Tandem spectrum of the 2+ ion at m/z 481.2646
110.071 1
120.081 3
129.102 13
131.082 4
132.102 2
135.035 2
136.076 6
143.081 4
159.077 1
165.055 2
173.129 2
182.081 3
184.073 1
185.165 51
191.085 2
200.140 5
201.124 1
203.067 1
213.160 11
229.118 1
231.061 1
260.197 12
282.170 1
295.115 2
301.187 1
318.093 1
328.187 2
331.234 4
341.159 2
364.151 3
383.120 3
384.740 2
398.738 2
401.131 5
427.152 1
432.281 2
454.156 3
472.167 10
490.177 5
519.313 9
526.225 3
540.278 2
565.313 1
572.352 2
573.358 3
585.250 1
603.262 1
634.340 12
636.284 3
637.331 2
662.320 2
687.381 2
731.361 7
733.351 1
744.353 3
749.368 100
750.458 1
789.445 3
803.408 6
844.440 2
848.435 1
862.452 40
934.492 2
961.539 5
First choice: VLDDSTAKL
How sure: 99%
Chemical formula: C41H72N10O16
Monoisotopic mass: 960.5128 Da
Precursor error: +1.9 ppm
Intensity explained: 67%
Backbone bonds with an ion: 8 of 8
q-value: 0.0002
From protein: Protein Daple (CCDC88C, Q9P219)
Location: 854-862
Observed mass: 960.515 Da
Stretches of unproven order: none
Ions assigned:
- y_1, 132.102
- a_2, 185.165
- AK internal, 200.140
- LD-28 internal, 201.124
- DS internal, 203.067
- b_2, 213.160
- LD internal, 229.118
- DD internal, 231.061
- y_2, 260.197
- TAK internal, 301.187
- DDS internal, 318.093
- b_3, 328.187
- y_3, 331.234
- y_4, 432.281
- y_5, 519.313
- y_6, 634.340
- y_7-18, 731.361
- y_7, 749.368
- y_8-18, 844.440
- y_8, 862.452

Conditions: In terms of species, the sample is from Homo sapiens. Conditions of this sample: material: primary tumor tissue (colon); clinical group: colorectal adenocarcinoma; extract: HLA class I peptides (W6/32 immunoprecipitation). No protease was added before measurement. Measurements were performed with Orbitrap Ascend as the instrument.